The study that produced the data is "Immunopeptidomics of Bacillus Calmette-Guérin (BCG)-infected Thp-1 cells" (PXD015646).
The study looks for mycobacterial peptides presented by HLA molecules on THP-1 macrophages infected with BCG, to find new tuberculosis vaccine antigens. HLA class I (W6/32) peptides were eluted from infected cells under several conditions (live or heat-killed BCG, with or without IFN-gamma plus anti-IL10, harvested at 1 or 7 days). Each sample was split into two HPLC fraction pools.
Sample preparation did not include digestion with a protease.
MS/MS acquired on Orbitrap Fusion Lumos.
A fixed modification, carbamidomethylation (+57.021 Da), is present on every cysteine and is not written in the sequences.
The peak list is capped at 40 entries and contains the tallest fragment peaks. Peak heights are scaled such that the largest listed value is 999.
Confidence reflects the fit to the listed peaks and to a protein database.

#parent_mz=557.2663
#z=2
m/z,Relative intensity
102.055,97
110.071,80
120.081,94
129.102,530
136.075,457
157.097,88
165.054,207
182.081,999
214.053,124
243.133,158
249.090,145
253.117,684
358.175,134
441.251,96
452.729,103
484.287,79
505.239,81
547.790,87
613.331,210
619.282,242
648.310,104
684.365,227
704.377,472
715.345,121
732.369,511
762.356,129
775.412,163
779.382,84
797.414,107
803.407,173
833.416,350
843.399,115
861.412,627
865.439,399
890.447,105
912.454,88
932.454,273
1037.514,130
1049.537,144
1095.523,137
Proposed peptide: TM[Oxidation]KQNLEAY
Confidence: 99%
Mods: oxidation on M2
Chemical formula: C47H76N12O17S
Theoretical neutral mass: 1112.5172 Da
Precursor mass error: +0.8 ppm
Share of listed intensity explained: 66%
Bond coverage: 6 of 8
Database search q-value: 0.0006
Source protein: Peregrin (BRPF1, P55201)
Protein positions: 677-685
Precursor neutral mass: 1112.518 Da
Identified fragments:
y1 182.081
y2 253.117
y7 865.439
b2 249.090
b4 505.239
b5 619.282
b6 732.369
b7 861.412
b8 932.454
b6-NH3 715.345
b6-NH3²⁺ 358.175
b7-CH4SO 797.414
b7-H2O 843.399
a6 704.377
a7 833.416
internal-LE 243.133
internal-KQNL 484.287
immonium E 102.055
immonium Y 136.075